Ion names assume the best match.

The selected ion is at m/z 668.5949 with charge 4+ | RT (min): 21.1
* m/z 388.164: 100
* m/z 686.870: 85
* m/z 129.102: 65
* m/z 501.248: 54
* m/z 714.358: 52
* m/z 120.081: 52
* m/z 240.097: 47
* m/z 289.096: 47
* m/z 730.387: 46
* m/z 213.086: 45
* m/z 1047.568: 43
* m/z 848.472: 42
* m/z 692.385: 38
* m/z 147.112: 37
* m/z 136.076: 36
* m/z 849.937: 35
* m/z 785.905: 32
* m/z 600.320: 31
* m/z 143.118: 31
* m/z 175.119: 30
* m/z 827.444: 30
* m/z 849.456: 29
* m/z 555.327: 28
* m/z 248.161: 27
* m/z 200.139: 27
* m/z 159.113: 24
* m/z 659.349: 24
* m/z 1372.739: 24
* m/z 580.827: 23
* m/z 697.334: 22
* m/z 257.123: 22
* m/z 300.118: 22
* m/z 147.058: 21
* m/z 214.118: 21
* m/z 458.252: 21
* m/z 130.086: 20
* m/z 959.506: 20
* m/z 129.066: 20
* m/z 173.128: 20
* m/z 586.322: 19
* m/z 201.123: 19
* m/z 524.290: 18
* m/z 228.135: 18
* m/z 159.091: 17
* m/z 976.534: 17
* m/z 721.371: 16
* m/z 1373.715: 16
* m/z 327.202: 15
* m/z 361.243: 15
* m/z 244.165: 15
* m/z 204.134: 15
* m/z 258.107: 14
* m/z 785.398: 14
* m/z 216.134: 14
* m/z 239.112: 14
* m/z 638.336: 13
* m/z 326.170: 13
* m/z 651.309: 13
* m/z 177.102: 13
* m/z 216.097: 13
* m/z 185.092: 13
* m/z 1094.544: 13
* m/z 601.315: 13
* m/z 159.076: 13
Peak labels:
y1-H2O: 129.102
y1-NH3: 130.086
a1: 147.058
y1: 147.112
internal SP: 185.092
internal NI-CO: 200.139
internal PD: 213.086
internal NV: 214.118
internal QS: 216.097
internal NI: 228.135
internal EQ-H2O: 240.097
y2: 248.161
internal QQ: 257.123
internal EQ: 258.107
b2: 289.096
internal SPD: 300.118
internal PDI: 326.170
internal NVL: 327.202
y3: 361.243
b3: 388.164
y13³⁺: 458.252
b4: 501.248
y10²⁺: 524.290
y5: 555.327
y11²⁺: 580.827
b5: 600.320
y12²⁺: 638.336
y13²⁺: 686.870
y6: 692.385
b6-NH3: 697.334
b6: 714.358
y14-H2O²⁺: 721.371
y14²⁺: 730.387
y15-NH3²⁺: 785.905
b7: 827.444
y8: 848.472
y16-NH3²⁺: 849.937
y9-NH3: 959.506
y9: 976.534
y10: 1047.568
y13: 1372.739
Proposed sequence: C[+71.0371]NVLVNIEQQSPDIAQGVHGHLTK
Confidence in the match: likely

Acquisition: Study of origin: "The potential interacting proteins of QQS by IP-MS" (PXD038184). The sample analysed here came from Arabidopsis thaliana. The sample: material: anthers; time: flower stage 12-15; extract: immunoprecipitate. Proteolysis was carried out with trypsin. Setup: LTQ, HCD.